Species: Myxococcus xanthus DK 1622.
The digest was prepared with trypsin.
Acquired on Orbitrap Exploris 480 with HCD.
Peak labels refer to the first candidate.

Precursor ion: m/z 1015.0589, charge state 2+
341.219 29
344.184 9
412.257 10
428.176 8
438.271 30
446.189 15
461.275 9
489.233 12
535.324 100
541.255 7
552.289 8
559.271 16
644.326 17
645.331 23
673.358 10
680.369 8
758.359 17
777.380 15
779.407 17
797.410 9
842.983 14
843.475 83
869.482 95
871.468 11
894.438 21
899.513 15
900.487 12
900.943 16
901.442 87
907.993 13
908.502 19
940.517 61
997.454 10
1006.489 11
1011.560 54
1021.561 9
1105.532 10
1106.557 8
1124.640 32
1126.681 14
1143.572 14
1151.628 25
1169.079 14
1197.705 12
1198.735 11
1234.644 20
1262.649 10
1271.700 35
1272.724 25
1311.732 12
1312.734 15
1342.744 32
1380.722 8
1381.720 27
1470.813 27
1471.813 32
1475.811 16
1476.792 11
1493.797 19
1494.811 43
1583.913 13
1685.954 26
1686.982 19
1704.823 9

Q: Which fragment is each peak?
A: y3 +PPK 341.219 | y4 +P 438.271 | y5 +P 535.324 | y8 +N[Deamidated]HI 900.487 | y10 +II 1126.681 | y11 +A 1197.705 | y12 +D 1312.734 | y13 +Y 1475.811 | y15 +PL 1685.954 | y15^2+ 843.475 | y16^2+ +E 907.993 | b3 +TLE 344.184 | b12 1381.720 | b13 +I 1494.811 | b13-H2O 1476.792 | int. PLYD 489.233 | int. PLYDAI 673.358 | y16^2+ iso1 908.502

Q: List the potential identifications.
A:
* TLEPLYDAIIN[Deamidated]HIPPPPK, probability 85%
* something unlisted, probability 15%

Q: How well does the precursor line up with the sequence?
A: The theoretical m/z is 1015.0539, which gives an error of +5.0 ppm.

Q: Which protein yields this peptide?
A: Large ribosomal subunit assembly factor BipA (typA, Q1D6Z7), residues 184 to 201.